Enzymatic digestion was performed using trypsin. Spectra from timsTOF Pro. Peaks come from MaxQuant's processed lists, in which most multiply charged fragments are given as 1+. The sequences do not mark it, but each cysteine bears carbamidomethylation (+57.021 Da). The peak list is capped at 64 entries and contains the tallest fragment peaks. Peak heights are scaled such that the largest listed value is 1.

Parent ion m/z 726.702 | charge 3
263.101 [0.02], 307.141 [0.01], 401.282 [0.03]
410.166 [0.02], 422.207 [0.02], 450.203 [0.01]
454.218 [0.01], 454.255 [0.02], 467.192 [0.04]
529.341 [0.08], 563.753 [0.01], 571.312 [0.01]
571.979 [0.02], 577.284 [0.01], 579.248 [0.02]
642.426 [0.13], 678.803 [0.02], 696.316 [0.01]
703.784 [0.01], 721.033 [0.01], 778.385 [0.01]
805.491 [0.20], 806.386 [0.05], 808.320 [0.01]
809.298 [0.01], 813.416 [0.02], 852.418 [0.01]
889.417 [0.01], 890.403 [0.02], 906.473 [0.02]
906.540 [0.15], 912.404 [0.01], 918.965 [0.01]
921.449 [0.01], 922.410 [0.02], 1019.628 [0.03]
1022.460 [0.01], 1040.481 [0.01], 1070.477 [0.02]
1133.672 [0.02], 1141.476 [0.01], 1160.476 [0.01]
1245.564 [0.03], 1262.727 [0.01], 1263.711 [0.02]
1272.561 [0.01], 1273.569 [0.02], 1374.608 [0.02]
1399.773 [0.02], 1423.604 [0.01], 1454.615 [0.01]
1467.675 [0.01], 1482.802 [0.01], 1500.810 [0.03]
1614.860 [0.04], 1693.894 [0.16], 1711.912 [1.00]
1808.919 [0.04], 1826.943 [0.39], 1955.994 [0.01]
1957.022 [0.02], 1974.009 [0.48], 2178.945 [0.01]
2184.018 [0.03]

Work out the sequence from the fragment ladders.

Precursor m/z 726.702 at 3+ works out to 2177.084 Da neutral mass.

From the C-terminus, the y series, with water plus one proton (19.018) as its origin:
y 401.282: +382.264 = an open gap
y 529.341: +128.059 = Q
y 642.426: +113.085 = L/I
y 805.491: +163.065 = Y
y 906.540: +101.049 = T
y 1019.628: +113.088 = L/I
y 1133.672: +114.044 = N
y 1262.727: +129.055 = E
y 1399.773: +137.046 = H
y 1500.810: +101.037 = T
y 1614.860: +114.050 = N
y 1711.912: +97.052 = P
y 1826.943: +115.031 = D
y 1974.009: +147.066 = F
Subtract the last y ion from the whole peptide (MH+): 204.08 = a gap (could be F + G, in either order)

b-ion ladder, read starting at the N-terminus, from a single proton (1.007):
b 467.192: +466.185 = an open gap
b 1272.561: +805.369 = an open gap

From these steps alone: (204.08 Da)FDPNTHENLTYLQ(382.264 Da). L = Leu or Ile.

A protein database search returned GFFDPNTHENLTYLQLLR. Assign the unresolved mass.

The gap of 204.08 is GF, calculated 204.090.
The gap of 382.264 is LLR, calculated 382.269.
Its calculated mass is 2177.091 Da, and the precursor gives 2177.084.

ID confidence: almost certain, 99%
Peak labels: y3 401.282, y4 529.341, y5 642.426, y6 805.491, y7 906.540, y8 1019.628, y9 1133.672, y10 1262.727, y11 1399.773, y12 1500.810, y13 1614.860, y14 1711.912, y15 1826.943, y16 1974.009, b4 467.192, b11 1272.561, b15++ 889.417, y12-H2O 1482.802, y14-H2O 1693.894, y15-H2O 1808.919, y16-H2O 1955.994, b10-H2O 1141.476, b12-NH3++ 678.803, parent-NH3+++ 721.033, int FD 263.101, int PNTHE 579.248, b11 isotope 1273.569